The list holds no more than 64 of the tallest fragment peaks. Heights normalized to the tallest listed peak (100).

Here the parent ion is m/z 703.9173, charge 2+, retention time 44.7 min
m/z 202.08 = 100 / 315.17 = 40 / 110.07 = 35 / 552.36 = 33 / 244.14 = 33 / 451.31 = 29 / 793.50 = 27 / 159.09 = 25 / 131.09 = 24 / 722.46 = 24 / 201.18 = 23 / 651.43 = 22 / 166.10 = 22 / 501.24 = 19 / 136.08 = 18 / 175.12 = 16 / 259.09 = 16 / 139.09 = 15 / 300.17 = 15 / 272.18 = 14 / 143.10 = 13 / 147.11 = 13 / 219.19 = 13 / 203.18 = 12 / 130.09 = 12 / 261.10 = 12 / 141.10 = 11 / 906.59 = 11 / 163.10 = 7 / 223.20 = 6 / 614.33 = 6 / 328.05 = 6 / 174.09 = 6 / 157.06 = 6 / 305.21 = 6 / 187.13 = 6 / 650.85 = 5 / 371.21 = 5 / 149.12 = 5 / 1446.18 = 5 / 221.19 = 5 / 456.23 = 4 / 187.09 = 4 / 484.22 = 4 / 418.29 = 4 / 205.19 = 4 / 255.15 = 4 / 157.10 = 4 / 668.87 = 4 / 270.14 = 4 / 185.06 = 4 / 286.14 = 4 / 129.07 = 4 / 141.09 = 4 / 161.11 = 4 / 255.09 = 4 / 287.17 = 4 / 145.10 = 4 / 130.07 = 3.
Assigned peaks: 451.31 y1, 552.36 y2, 651.43 y3, 722.46 y4, 793.50 y5, 906.59 y6, 202.08 b2, 315.17 b3, 501.24 b4, 614.33 b5, 185.06 b2-NH3, 484.22 b4-NH3, 174.09 a2, 287.17 a3, 272.18 int(IW-CO), 300.17 int(IW), 371.21 int(WLA), 159.09 immonium W
Interpretation: SNIWLAAVTK(itraq8), confident, 99%
Modified residues: an iTRAQ 8-plex tag on K10
Elemental formula: C58[13C]7H107N16[15N]O17
Precursor mass error: -2.5 ppm
Matched intensity: 49%
Bond coverage: 8 of 9
Order not fixed by the main ion series: S1-N2

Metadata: Enzyme used for proteolysis: trypsin. Instrument: Q Exactive.